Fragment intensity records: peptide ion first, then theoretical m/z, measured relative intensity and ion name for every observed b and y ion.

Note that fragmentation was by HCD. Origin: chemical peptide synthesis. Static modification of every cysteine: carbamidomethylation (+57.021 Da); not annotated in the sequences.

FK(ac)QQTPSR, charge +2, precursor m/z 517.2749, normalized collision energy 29
175.119(3%) (y1)
262.151(2%) (y2)
318.181(47%) (b2)
359.204(30%) (y3)
443.741(17%) (y7^2)
446.240(9%) (b3)
460.251(18%) (y4)
574.298(2%) (b4)
588.310(33%) (y5)
675.346(3%) (b5)
716.369(100%) (y6)
886.474(7%) (y7)

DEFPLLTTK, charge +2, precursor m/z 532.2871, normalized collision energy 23
245.077(73%) (b2)
248.160(2%) (y2)
336.718(10%) (y6^2)
349.208(5%) (y3)
392.145(15%) (b3)
410.252(31%) (y7^2)
462.292(3%) (y4)
575.376(4%) (y5)
672.429(100%) (y6)
715.366(1%) (b6)
819.497(41%) (y7)

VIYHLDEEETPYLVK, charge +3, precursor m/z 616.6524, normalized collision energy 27
147.113(13%) (y1)
213.160(27%) (b2)
246.181(11%) (y2)
310.194(35%) (y5^2)
359.265(10%) (y3)
360.718(13%) (y6^2)
371.200(4%) (b6^2)
435.721(5%) (b7^2)
500.243(11%) (b8^2)
513.282(6%) (b4)
522.329(9%) (y4)
564.764(7%) (b9^2)
615.288(8%) (b10^2)
619.381(100%) (y5)
626.366(6%) (b5)
720.429(44%) (y6)
736.867(11%) (y12^2)
741.393(13%) (b6)
745.346(2%) (b12^2)
801.888(2%) (b13^2)
818.399(57%) (y13^2)
849.472(28%) (y7)
870.436(28%) (b7)
874.941(18%) (y14^2)
978.514(9%) (y8)
999.478(31%) (b8)
1107.557(3%) (y9)
1128.521(28%) (b9)
1222.584(5%) (y10)
1229.568(5%) (b10)
1335.668(7%) (y11)
1489.685(2%) (b12)